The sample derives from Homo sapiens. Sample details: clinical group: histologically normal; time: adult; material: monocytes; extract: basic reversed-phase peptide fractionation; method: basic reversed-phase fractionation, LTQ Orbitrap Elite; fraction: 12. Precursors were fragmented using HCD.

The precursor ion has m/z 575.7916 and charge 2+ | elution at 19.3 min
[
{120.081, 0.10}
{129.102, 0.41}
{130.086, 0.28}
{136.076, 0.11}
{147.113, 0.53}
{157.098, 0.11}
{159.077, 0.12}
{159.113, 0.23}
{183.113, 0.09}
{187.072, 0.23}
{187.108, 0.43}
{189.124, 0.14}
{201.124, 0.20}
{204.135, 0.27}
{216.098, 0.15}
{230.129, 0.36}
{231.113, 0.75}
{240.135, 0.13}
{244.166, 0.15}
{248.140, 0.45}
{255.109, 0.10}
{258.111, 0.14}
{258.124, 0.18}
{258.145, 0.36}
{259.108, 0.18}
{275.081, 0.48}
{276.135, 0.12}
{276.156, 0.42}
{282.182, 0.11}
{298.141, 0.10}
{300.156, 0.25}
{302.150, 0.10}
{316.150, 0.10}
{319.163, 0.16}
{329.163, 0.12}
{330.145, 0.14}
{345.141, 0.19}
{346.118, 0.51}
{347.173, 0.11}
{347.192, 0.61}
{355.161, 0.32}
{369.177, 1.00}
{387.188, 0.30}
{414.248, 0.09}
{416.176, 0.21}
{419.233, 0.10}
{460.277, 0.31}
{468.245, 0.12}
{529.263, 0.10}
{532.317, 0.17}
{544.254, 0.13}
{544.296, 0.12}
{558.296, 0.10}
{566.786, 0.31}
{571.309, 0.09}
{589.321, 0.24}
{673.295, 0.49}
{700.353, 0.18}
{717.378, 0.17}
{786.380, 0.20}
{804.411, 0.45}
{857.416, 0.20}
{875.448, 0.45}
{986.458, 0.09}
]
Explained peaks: 147.11 (y1 +K); 276.16 (y2 +E); 347.19 (y3 +A); 460.28 (y4 +L); 589.32 (y5 +E); 717.38 (y6 +Q); 804.41 (y7 +S); 875.45 (y8 +A); 276.14 (b2 +QF); 347.17 (b3 +A); 129.10 (y1-H2O); 130.09 (y1-NH3); 258.15 (y2-H2O); 571.31 (y5-H2O); 700.35 (y6-NH3); 258.12 (b2-H2O); 259.11 (b2-NH3); 329.16 (b3-H2O); 330.15 (b3-NH3); 544.25 (b5-H2O); 673.30 (b6-H2O); 786.38 (b7-H2O); 857.42 (b8-H2O); 986.46 (b9-H2O); 248.14 (a2); 566.79 (p-H2O 2+); 159.08 (internal-AS); 216.10 (internal-SQ); 258.11 (internal-QE); 345.14 (internal-SQE); 416.18 (internal-ASQE); 120.08 (imm F)
Top candidate: QFASQELAEK
How sure: 0.50
Next best: QFASQEIAEK (prob. 0.50)